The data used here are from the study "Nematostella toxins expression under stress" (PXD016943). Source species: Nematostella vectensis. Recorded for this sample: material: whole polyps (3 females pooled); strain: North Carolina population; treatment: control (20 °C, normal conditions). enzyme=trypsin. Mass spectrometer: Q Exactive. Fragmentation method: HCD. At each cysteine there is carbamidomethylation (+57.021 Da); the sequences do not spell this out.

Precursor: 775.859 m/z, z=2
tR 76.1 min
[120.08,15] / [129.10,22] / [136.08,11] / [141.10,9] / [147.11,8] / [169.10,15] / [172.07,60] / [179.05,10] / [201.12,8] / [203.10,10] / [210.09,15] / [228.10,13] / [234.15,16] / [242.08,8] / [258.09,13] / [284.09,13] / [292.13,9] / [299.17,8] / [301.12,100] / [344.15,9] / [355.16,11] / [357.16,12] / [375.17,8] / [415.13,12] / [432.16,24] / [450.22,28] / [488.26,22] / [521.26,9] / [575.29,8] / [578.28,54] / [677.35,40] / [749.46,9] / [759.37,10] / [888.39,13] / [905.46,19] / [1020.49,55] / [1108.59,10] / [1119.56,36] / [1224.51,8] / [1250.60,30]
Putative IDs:
- NGEMVDEVVGASESK (confidence 0.99)
Modifications: none; Elemental formula: C62H103N17O27S; Calculated monoisotopic mass: 1549.6930 Da; Share of listed intensity explained: 68%; Bond coverage: 11 of 14; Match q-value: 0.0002; Protein: Thioredoxin (NEMVEDRAFT_v1g236543, A7RQN2); Organism: Nematostella vectensis; Measured neutral mass: 1549.703 Da
Ion assignments: y1-H2O = 129.10 | y1 = 147.11 | b2 = 172.07 | y2 = 234.15 | b3-NH3 = 284.09 | b3 = 301.12 | int. VDE = 344.15 | b4-NH3 = 415.13 | b4 = 432.16 | y4 = 450.22 | y5 = 521.26 | y6 = 578.28 | y7 = 677.35 | y9 = 905.46 | y10 = 1020.49 | y11 = 1119.56 | y12 = 1250.60